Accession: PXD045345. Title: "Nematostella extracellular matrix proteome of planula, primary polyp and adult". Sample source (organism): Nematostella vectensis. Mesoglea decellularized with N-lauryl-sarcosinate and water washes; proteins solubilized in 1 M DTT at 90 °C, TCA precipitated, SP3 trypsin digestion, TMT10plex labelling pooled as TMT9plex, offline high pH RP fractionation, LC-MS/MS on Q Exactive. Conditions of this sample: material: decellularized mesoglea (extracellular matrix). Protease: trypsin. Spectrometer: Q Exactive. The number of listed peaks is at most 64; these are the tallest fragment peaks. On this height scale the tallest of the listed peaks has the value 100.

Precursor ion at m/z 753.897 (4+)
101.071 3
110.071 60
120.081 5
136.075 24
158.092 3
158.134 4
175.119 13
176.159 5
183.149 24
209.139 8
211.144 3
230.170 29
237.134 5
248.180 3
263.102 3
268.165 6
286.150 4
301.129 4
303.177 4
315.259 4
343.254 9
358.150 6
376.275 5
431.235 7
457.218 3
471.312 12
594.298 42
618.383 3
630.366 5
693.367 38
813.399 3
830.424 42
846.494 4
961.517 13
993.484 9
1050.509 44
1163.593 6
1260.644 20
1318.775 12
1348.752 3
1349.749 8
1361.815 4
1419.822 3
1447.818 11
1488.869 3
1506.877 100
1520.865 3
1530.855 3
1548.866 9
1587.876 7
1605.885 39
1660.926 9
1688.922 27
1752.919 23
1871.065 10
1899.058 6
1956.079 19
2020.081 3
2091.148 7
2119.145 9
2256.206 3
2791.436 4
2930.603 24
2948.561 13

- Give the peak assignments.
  {"imm(Q)": 101.071, "imm(H)": 110.071, "imm(F)": 120.081, "imm(Y)": 136.075, "y(1)-NH3": 158.092, "y(1)": 175.119, "PI-CO internal": 183.149, "HV-CO internal": 209.139, "PI internal": 211.144, "tag ion": 230.170, "HV internal": 237.134, "FD internal": 263.102, "PIG internal": 268.165, "y(2)-NH3": 286.150, "YH internal": 301.129, "y(2)": 303.177, "a(1)": 315.259, "b(1)": 343.254, "GYH internal": 358.150, "y(3)": 431.235, "GYHV internal": 457.218, "b(2)": 471.312, "y(4)": 594.298, "b(3)": 618.383, "y(5)": 693.367, "y(6)-NH3": 813.399, "y(6)": 830.424, "b(5)": 846.494, "b(6)": 961.517, "y(7)": 993.484, "y(8)": 1050.509, "y(9)": 1163.593, "y(10)": 1260.644, "b(7)": 1318.775, "a(8)": 1419.822, "b(8)": 1447.818, "a(9)": 1520.865, "b(9)-H2O": 1530.855, "b(9)": 1548.866, "b(10)-H2O": 1587.876, "b(10)": 1605.885, "b(11)-CH4SO": 1688.922, "b(11)": 1752.919, "b(13)-CH4SO": 1899.058, "b(14)-CH4SO": 1956.079, "b(14)": 2020.081, "b(15)-CH4SO": 2119.145, "b(16)-CH4SO": 2256.206}

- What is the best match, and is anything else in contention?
  [+229.1629]-LQFDLDK[+229.1629]ETGM[+15.9949]PIGYHVYQQR [99%]

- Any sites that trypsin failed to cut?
  1, located after K7.

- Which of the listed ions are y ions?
  y1, y2, y3, y4, y5, y6, y7, y8, y9 and y10.

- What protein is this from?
  RNB domain-containing protein (NEMVEDRAFT_v1g21213, A7S1B6), residues 473 to 493.